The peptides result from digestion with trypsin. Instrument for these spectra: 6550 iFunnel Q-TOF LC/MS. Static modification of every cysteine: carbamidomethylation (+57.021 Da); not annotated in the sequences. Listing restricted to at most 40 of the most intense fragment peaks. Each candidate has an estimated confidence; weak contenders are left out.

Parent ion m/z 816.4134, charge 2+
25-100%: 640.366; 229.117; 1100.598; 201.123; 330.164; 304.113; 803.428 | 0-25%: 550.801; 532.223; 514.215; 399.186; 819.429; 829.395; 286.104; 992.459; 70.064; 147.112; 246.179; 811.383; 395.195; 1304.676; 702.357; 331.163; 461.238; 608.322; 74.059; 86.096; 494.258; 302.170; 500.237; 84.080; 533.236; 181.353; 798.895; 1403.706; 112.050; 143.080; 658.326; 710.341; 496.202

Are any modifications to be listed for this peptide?
None.

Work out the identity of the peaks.
immonium P = 70.064, immonium T = 74.059, immonium K-NH3 = 84.080, immonium L/I = 86.096, y1 = 147.112, a2 = 201.123, b2 = 229.117, y2 = 246.179, internal TSD-H2O = 286.104, a3 = 302.170, internal TSD = 304.113, b3 = 330.164, internal PPAE = 395.195, b4-H2O = 399.186, internal PSIY = 461.238, internal PPAEV = 494.258, b5-H2O = 514.215, b5 = 532.223, y10^2 = 550.801, y11^2 = 608.322, y6 = 640.366, y13^2 = 702.357, y7 = 803.428, b8-H2O = 811.383, b8 = 829.395, b9 = 992.459, y10 = 1100.598, y13 = 1403.706

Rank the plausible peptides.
{"DITSDPSIYPPAEVK": "90%"}

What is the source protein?
Polyamine ABC transporter substrate-binding protein (HU747_15665, A0ABR6V937), residues 323 to 337; it is shared, with other genes numbering 1.

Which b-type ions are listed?
b2, b3, b5, b8 and b9.

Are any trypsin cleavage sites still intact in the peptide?
It has none.

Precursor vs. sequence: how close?
The calculated m/z is 816.4118, so the error is +2.0 ppm.